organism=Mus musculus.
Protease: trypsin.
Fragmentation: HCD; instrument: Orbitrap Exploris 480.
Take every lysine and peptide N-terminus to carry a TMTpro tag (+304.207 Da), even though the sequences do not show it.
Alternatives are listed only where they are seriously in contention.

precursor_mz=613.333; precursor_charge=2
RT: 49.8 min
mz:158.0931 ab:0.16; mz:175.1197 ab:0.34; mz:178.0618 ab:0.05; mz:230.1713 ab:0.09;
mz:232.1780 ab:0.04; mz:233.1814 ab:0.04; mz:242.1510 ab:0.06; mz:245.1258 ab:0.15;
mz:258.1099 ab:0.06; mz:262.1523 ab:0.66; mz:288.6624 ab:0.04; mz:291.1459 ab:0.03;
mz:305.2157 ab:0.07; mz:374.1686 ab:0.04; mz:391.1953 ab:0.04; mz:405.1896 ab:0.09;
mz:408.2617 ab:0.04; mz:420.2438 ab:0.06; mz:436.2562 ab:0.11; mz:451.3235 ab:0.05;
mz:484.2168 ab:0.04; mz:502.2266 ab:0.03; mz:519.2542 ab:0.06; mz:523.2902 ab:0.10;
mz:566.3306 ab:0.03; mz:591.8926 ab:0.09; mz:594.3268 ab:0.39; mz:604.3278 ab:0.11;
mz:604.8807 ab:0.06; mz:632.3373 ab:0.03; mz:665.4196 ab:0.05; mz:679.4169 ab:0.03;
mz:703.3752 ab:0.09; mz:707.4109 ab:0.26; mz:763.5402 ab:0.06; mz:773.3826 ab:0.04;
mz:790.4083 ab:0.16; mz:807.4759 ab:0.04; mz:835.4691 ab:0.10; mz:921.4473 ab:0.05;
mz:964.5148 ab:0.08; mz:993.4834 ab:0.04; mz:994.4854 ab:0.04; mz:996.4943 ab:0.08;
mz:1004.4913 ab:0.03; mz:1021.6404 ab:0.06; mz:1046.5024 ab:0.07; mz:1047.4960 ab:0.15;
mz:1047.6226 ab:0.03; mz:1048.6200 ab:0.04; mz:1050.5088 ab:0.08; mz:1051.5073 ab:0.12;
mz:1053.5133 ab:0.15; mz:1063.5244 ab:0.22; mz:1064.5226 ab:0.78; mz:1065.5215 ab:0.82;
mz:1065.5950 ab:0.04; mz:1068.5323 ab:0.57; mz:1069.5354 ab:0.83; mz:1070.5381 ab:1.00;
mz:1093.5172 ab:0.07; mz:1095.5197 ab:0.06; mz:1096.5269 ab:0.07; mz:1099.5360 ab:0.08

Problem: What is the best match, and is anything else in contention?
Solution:
#1 MSALQESR 99%

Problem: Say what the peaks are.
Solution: 175.1197: y1 +R; 262.1523: y2 +S; 391.1953: y3 +E; 519.2542: y4 +Q; 632.3373: y5 +L; 703.3752: y6 +A; 790.4083: y7 +S; 436.2562: b1 +M; 523.2902: b2 +S; 594.3268: b3 +A; 707.4109: b4 +L; 835.4691: b5 +Q; 964.5148: b6 +E; 158.0931: y1-NH3; 245.1258: y2-NH3; 374.1686: y3-NH3; 502.2266: y4-NH3; 773.3826: y7-NH3; 408.2617: a1; 566.3306: a3; 679.4169: a4; 807.4759: a5; 604.3278: precursor-H2O^2+; 305.2157: intact tag

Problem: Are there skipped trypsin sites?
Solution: Count: 0.

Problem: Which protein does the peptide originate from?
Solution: Dystrobrevin alpha (Dtna, Q9D2N4), residues 529 to 536; the same sequence is also encoded elsewhere (other genes: 1).

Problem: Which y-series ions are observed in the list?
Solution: y1, y2, y3, y4, y5, y6 and y7.